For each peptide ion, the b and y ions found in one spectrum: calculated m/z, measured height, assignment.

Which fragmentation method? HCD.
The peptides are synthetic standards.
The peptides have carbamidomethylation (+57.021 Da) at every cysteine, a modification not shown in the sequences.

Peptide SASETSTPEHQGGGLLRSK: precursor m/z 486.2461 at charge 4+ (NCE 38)
<pre>
639.849 [100] [y12++]
787.478 [69] [y8]
526.802 [57] [y10++]
159.076 [47] [b2]
915.537 [44] [y9]
690.373 [21] [y13++]
784.413 [19] [y15++]
426.902 [17] [y12+++]
503.330 [17] [y4]
1052.596 [14] [y10]
730.457 [13] [y7]
591.323 [10] [y11++]
733.889 [9] [y14++]
1278.691 [9] [y12]
147.113 [8] [y1]
390.246 [7] [y3]
673.436 [7] [y6]
246.108 [6] [b3]
1181.639 [5] [y11]
234.145 [4] [y2]
523.278 [4] [y15+++]
616.414 [4] [y5]
394.243 [3] [y8++]
458.272 [3] [y9++]
460.585 [3] [y13+++]
337.221 [2] [y6++]
365.732 [2] [y7++]
635.271 [2] [b13++]
</pre>

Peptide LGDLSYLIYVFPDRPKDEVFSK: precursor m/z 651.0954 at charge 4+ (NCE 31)
<pre>
659.344 [100] [y11++]
863.944 [95] [y14++]
732.878 [94] [y12++]
782.412 [62] [y13++]
920.486 [33] [y15++]
286.140 [28] [b3]
234.145 [26] [y2]
649.319 [24] [b6]
762.403 [24] [b7]
381.213 [22] [y3]
609.324 [13] [y5]
977.028 [13] [y16++]
171.113 [12] [b2]
553.304 [12] [y9++]
875.487 [10] [b8]
439.898 [9] [y11+++]
147.113 [8] [y1]
488.921 [8] [y12+++]
399.224 [7] [b4]
480.282 [7] [y4]
1058.559 [7] [y17++]
1317.680 [7] [y11]
1102.075 [6] [y18++]
486.256 [4] [b5]
610.817 [4] [y10++]
1038.551 [4] [b9]
576.298 [3] [y14+++]
949.499 [3] [y8]
1105.600 [2] [y9]
1464.748 [2] [y12]
1184.615 [1] [b20++]
</pre>

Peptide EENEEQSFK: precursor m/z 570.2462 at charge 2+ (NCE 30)
<pre>
381.213 [100] [y3]
638.314 [92] [y5]
881.400 [85] [y7]
147.113 [62] [y1]
509.272 [57] [y4]
294.181 [52] [y2]
767.357 [50] [y6]
259.092 [34] [b2]
373.135 [15] [b3]
441.204 [4] [y7++]
1010.443 [3] [y8]
255.140 [2] [y4++]
</pre>

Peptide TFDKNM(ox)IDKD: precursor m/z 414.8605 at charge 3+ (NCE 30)
<pre>
497.729 [100] [y8++]
262.140 [50] [y2]
440.216 [49] [y7++]
377.167 [46] [y3]
571.263 [43] [y9++]
751.329 [35] [y6]
490.251 [19] [y4]
249.123 [14] [b2]
134.045 [11] [y1]
637.286 [11] [y5]
879.424 [9] [y7]
606.288 [5] [b5]
753.324 [5] [b6]
994.451 [5] [y8]
376.168 [4] [y6++]
</pre>

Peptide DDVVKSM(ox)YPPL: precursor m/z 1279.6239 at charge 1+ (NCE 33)
<pre>
330.130 [100] [b3]
326.207 [97] [y3]
429.198 [43] [b4]
644.325 [31] [b6]
954.424 [29] [b8]
791.360 [27] [b7]
229.155 [19] [y2]
851.433 [11] [y7]
231.061 [8] [b2]
489.271 [8] [y4]
557.293 [8] [b5]
1051.476 [6] [b9]
950.502 [4] [y8]
</pre>

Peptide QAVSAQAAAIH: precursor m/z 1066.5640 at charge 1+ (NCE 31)
<pre>
156.077 [100] [y1]
798.410 [67] [b9]
411.235 [51] [y4]
482.272 [49] [y5]
269.161 [48] [y2]
727.373 [46] [b8]
340.198 [44] [y3]
457.241 [38] [b5]
200.103 [30] [b2]
299.171 [30] [b3]
656.336 [30] [b7]
768.400 [27] [y8]
386.203 [23] [b4]
681.368 [22] [y7]
911.495 [22] [b10]
585.299 [21] [b6]
610.331 [21] [y6]
867.468 [8] [y9]
</pre>

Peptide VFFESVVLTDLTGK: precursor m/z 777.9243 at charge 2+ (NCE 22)
<pre>
846.493 [100] [y8]
1308.705 [77] [y12]
1032.594 [71] [y10]
247.144 [69] [b2]
747.425 [60] [y7]
654.856 [45] [y12++]
1161.636 [45] [y11]
634.341 [41] [y6]
709.356 [34] [b6]
945.562 [34] [y9]
523.255 [28] [b4]
808.424 [28] [b7]
394.213 [26] [b3]
305.182 [25] [y3]
204.134 [24] [y2]
610.287 [19] [b5]
921.508 [18] [b8]
533.293 [17] [y5]
418.266 [16] [y4]
728.390 [10] [y13++]
1137.583 [7] [b10]
1250.667 [7] [b11]
147.113 [5] [y1]
1022.556 [5] [b9]
1351.714 [5] [b12]
1455.773 [4] [y13]
</pre>